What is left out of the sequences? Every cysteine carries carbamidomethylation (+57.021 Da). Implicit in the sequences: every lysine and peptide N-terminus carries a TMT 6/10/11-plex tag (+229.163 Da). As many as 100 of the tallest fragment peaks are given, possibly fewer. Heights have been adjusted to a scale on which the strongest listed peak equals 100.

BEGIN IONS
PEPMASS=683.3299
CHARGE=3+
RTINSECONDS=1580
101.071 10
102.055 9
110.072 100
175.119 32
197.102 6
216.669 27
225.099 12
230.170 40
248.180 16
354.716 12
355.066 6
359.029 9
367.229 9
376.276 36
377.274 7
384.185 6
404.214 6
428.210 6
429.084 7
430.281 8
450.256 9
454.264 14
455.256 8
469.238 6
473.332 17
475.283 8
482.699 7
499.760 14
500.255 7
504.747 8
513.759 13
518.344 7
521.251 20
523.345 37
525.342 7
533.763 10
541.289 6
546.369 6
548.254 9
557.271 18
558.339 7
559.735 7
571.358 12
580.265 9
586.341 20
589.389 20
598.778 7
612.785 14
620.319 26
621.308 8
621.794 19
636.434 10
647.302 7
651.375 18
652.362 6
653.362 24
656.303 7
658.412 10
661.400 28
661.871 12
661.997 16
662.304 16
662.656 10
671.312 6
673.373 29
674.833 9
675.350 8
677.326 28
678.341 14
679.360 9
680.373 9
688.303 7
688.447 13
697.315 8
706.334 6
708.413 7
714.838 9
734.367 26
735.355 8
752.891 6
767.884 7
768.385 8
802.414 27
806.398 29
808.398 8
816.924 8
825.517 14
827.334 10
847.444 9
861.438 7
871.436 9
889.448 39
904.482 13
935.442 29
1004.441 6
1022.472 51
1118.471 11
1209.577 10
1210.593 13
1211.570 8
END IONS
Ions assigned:
101.071,imm Q
102.055,imm E
110.072,imm H
175.119,y(1)
230.170,whole tag
504.747,b(7)-H2O^2
513.759,b(7)^2
521.251,y(4)
557.271,b(8)^2
580.265,y(9)^2
612.785,b(9)-H2O^2
620.319,y(5)
621.794,b(9)^2
673.373,b(4)
677.326,precursor-H2O^3
688.303,y(11)^2
714.838,b(10)^2
802.414,b(5)
806.398,y(6)
871.436,b(6)-H2O
889.448,b(6)
935.442,y(7)
1022.472,y(8)
Possible sequences: {"TVQDESHSEWVSCVR": "99%"}
Calculated monoisotopic mass: 2046.9632 Da | Error: +2.3 ppm | Share of listed intensity explained: 40% | Bonds covered: 9 of 14 | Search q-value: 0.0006 | Peptide ends: one end was not made by the enzyme | Order not shown by the fragments: T1-D4, S12-V14

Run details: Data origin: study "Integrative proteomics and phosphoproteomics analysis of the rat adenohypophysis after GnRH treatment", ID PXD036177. Derived from Rattus norvegicus. Recorded for this sample: material: adenohypophysis; multiplexed conditions: negative control and GnRH (gonadorelin) treated. The protease used was trypsin. The fragmentation method was HCD, and the measurements were made on Q Exactive HF.